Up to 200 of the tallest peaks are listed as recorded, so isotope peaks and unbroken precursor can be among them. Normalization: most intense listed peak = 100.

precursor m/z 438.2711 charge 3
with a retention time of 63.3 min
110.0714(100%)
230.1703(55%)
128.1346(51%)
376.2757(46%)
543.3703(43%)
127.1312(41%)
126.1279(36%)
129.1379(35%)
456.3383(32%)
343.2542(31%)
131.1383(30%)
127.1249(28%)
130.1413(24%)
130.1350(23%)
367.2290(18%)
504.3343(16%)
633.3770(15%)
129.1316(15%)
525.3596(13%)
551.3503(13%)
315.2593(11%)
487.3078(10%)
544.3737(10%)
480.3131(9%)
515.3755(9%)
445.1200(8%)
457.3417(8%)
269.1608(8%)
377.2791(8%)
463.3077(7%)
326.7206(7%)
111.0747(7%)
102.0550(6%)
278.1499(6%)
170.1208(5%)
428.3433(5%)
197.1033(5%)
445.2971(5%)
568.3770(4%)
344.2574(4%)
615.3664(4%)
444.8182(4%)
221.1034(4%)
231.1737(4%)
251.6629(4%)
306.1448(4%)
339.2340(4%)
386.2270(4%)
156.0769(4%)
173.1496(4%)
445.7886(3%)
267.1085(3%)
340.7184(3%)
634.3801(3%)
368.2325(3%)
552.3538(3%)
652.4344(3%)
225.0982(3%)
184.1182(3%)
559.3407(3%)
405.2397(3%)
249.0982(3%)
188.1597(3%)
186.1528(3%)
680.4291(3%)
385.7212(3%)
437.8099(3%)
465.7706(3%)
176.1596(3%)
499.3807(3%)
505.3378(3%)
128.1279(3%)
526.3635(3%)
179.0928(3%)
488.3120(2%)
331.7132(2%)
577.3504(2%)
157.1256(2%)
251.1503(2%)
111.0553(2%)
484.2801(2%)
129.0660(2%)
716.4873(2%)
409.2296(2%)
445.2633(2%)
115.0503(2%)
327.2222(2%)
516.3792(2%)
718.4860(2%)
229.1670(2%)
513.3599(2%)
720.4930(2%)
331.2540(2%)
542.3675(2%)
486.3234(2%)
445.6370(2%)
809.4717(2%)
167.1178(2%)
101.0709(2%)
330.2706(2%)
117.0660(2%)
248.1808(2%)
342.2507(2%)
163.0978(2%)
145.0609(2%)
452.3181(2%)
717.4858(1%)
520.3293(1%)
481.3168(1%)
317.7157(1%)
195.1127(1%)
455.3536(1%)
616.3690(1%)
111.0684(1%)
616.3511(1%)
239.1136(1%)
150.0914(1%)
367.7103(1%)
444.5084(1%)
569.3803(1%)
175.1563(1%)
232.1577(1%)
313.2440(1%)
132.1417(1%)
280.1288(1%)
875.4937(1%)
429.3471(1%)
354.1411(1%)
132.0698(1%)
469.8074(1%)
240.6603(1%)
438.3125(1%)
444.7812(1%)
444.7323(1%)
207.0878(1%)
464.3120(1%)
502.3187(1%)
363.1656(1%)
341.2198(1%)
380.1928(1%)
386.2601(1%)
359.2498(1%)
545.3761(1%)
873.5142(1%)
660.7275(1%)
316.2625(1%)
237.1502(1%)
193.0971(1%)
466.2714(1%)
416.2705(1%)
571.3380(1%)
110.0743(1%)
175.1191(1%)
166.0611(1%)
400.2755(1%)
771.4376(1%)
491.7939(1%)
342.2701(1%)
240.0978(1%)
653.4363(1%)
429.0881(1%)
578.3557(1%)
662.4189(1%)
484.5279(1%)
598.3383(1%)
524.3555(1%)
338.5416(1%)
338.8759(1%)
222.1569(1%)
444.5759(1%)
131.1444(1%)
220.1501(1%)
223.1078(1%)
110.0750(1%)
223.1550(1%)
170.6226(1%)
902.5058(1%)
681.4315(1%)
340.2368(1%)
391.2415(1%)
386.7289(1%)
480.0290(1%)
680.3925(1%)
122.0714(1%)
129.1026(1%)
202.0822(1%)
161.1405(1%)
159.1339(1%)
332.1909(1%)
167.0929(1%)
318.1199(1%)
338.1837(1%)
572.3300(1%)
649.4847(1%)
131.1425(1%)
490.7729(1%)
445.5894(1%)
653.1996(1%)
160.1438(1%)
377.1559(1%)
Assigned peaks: imm. Q = 101.0709 | imm. E = 102.0550 | imm. H = 110.0714 | tag reporter = 126.1279 | tag reporter = 127.1249 | tag reporter = 127.1312 | tag reporter = 128.1279 | tag reporter = 128.1346 | tag reporter = 129.1316 | tag reporter = 129.1379 | tag reporter = 130.1350 | tag reporter = 130.1413 | tag reporter = 131.1383 | tag reporter = 131.1425 | tag reporter = 131.1444 | internal SH-CO = 197.1033 | internal SH-H2O = 207.0878 | internal SH = 225.0982 | whole tag = 230.1703 | whole tag isotope = 231.1737 | internal HE-CO = 239.1136 | internal HE-H2O = 249.0982 | internal HE = 267.1085 | a1 = 315.2593 | a1 isotope = 316.2625 | b4-H2O++ = 331.7132 | internal LSH = 338.1837 | b4++ = 340.7184 | b4++ isotope = 341.2198 | b1 = 343.2542 | b1 isotope = 344.2574 | internal SHE = 354.1411 | y1-NH3 = 359.2498 | y1 = 376.2757 | y1 isotope = 377.2791 | y4++ = 385.7212 | b5++ = 405.2397 | a2 = 428.3433 | a2 isotope = 429.3471 | b2 = 456.3383 | b2 isotope = 457.3417 | y2-H2O = 486.3234 | y2-NH3 = 487.3078 | y2-NH3 isotope = 488.3120 | y2 = 504.3343 | y2 isotope = 505.3378 | a3 = 515.3755 | a3 isotope = 516.3792 | b3-H2O = 525.3596 | b3-H2O isotope = 526.3635 | b3 = 543.3703 | b3 isotope = 544.3737 | b3 2nd isotope = 545.3761 | y3-H2O = 615.3664 | y3-NH3 = 616.3511 | y3-H2O isotope = 616.3690 | y3 = 633.3770 | y3 isotope = 634.3801 | a4 = 652.4344 | a4 isotope = 653.4363 | b4-H2O = 662.4189 | b4 = 680.4291 | b4 isotope = 681.4315 | b5 = 809.4717
Proposed peptide: [TMT6plex]-LLSHEQK[TMT6plex]
Estimated confidence: high
Competing matches: none found
Modifications: a TMT 6/10/11-plex tag on the N-terminus and a TMT 6/10/11-plex tag on K7; Molecular formula: C53[13C]8H103N13[15N]2O16; Calculated monoisotopic mass: 1311.7916 Da; Precursor error: -0.1 ppm; Matched intensity: 73%; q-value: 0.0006; Order not fixed by the main ion series: none

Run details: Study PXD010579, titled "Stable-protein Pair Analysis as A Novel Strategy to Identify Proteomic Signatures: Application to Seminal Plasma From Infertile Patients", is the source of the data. In terms of species, the sample is from Homo sapiens. Experimental condition: material: seminal plasma. Protease: trypsin. MS2 spectra: HCD, acquired on LTQ Orbitrap Velos.